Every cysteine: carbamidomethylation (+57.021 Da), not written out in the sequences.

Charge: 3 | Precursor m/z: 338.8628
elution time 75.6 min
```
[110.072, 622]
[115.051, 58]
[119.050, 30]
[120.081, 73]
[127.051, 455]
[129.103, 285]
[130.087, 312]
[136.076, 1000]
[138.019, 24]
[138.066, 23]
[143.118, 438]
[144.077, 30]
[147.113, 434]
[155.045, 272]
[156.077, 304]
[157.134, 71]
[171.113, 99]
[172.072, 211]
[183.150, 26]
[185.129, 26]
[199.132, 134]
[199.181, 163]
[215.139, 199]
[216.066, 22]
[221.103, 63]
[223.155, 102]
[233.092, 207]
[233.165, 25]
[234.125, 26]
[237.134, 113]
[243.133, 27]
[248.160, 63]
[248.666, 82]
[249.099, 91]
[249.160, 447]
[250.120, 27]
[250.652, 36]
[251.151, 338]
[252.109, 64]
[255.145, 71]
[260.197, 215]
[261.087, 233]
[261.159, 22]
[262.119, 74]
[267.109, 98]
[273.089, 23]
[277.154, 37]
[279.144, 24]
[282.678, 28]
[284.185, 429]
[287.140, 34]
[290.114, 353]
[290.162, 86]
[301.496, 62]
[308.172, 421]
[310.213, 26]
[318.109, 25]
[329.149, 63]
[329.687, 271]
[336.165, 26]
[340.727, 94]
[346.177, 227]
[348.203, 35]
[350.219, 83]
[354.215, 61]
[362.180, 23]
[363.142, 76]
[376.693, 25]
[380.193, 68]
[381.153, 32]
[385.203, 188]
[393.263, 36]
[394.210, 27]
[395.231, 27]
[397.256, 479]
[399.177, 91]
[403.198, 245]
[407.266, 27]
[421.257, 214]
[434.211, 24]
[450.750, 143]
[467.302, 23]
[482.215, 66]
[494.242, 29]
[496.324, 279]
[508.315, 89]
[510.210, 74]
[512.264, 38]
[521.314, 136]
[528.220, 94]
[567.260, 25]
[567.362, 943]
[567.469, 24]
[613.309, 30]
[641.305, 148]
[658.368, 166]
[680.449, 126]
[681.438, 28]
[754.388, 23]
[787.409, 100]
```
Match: GNYIAVHLK (0.99)
Precursor mass error: +0.7 ppm
Matched intensity: 47%
Neutral mass: 1013.567 Da
Peaks accounted for: 110.072 immonium H, 129.103 y1-H2O, 130.087 y1-NH3, 136.076 immonium Y, 144.077 a2, 147.113 y1, 155.045 b2-NH3, 172.072 b2, 199.132 y3++, 248.666 y4++, 260.197 y2, 284.185 y5++, 308.172 internal AVH, 318.109 b3-NH3, 340.727 y6++, 350.219 internal VHL, 397.256 y3, 421.257 internal IAVH, 496.324 y4, 567.362 y5, 680.449 y6

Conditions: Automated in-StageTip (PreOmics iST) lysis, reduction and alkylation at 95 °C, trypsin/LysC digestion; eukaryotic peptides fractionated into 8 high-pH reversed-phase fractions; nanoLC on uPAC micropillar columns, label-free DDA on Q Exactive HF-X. Experimental condition: organism: Gallus gallus; fraction: high-pH fraction 7. The protease used was trypsin. Ion dissociation was performed by HCD.